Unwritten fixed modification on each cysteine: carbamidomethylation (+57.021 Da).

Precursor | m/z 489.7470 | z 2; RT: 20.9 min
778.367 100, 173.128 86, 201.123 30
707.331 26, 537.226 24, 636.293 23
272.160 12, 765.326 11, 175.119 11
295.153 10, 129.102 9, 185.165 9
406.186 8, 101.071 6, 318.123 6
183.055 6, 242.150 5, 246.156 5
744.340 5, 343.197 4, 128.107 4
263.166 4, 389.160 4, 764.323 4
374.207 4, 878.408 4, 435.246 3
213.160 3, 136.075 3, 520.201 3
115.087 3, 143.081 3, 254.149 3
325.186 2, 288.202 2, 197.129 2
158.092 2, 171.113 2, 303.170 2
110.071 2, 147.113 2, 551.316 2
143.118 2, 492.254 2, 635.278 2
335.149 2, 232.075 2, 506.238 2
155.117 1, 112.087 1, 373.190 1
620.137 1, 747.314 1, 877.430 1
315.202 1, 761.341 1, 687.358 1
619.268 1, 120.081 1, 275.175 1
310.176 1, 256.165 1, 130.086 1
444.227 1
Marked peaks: 112.087 -> imm(R-NH3); 115.087 -> internal-AA-CO; 143.081 -> internal-AA; 143.118 -> internal-VA-CO; 158.092 -> y1-NH3; 171.113 -> internal-VA; 173.128 -> a2; 175.119 -> y1; 201.123 -> b2; 232.075 -> internal-AC; 242.150 -> internal-VAA; 254.149 -> b3-H2O; 272.160 -> b3; 315.202 -> a4; 318.123 -> y2-NH3; 325.186 -> b4-H2O; 335.149 -> y2; 343.197 -> b4; 373.190 -> internal-AAVM; 389.160 -> y3-NH3; 406.186 -> y3; 520.201 -> y4-NH3; 537.226 -> y4; 619.268 -> y5-NH3; 636.293 -> y5; 707.331 -> y6; 761.341 -> y7-NH3; 778.367 -> y7; 877.430 -> y8
Rank 1: TVAAVMACR
Confidence: 99%
Mods: only the fixed ones
Elemental formula: C39H71N13O12S2
Calculated monoisotopic mass: 977.4787 Da
Precursor mass error: +0.8 ppm
Matched intensity: 76%
Backbone bonds with an ion: 8 of 8
Protein: ER membrane protein complex subunit 1 (EMC1, Q8N766)
Position in protein: 331-339
Species: Homo sapiens
Observed mass: 977.479 Da

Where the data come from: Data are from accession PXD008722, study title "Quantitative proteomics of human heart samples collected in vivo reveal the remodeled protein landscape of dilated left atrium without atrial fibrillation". Organism of origin: Homo sapiens. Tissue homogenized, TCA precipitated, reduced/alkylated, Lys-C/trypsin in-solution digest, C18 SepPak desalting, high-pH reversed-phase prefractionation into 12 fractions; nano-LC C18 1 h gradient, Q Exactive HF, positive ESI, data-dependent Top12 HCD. The sample: material: right atrium biopsy; clinical group: mitral valve regurgitation; fraction: 12. Proteins were subjected to digestion with trypsin. The technique used to fragment the peptides was HCD.